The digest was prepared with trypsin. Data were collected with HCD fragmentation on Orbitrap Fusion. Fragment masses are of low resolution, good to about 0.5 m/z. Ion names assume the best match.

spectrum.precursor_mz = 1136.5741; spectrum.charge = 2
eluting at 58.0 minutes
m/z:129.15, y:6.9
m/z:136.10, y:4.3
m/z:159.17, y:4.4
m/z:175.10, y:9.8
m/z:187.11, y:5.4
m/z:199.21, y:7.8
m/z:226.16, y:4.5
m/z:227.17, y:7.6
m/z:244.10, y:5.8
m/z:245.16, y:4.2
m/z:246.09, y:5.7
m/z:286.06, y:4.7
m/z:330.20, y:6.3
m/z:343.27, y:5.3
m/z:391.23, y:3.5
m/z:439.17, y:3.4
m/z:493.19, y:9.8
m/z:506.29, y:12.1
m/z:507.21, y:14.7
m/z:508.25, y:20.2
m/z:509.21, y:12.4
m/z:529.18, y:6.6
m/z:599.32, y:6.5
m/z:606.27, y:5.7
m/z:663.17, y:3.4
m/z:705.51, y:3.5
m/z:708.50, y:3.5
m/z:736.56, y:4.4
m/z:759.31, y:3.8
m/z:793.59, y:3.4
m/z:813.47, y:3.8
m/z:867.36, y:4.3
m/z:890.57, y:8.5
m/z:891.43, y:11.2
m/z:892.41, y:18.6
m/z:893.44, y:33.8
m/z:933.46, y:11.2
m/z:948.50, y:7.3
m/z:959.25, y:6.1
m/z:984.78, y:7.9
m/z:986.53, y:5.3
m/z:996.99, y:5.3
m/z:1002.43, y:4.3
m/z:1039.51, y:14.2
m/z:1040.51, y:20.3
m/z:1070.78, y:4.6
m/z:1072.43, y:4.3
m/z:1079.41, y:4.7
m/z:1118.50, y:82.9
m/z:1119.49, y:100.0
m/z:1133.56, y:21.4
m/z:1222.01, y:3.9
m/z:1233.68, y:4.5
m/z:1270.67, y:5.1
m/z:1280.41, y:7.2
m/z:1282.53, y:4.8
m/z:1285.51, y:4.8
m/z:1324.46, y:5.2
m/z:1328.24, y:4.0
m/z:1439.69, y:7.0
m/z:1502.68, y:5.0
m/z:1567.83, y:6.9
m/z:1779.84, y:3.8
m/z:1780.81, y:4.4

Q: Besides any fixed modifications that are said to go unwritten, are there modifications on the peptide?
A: The answer is no.

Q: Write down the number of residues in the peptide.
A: A total of 20 residues.

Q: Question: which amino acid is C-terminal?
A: Arginine, R.

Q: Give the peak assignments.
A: 175.10 = y1 | 599.32 = y5 | 813.47 = y7 | 1039.51 = y9 | 1439.69 = y13 | 1567.83 = y14 | 1779.84 = y16 | 890.57 = y16++ | 330.20 = b3 | 493.19 = b4 | 606.27 = b5 | 948.50 = b8 | 1233.68 = b11 | 1040.51 = b19-H2O++ | 187.11 = a2 | 893.44 = b16-H2O++ or b16-NH3++ | 136.10 = imm(Y) | 1780.81 = y16 13C

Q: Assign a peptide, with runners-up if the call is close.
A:
  DVDYIVKDGEVIIVDEHTGR: 99%

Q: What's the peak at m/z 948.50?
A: mz=948.50; ion=b8; description=the first 8 residues (DVDYIVKD), charge 1+

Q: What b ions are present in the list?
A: b3, b4, b5, b8 and b11.

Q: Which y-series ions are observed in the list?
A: y1, y5, y7, y9, y13, y14 and y16.

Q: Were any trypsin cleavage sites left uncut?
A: 1, C-terminal to K7.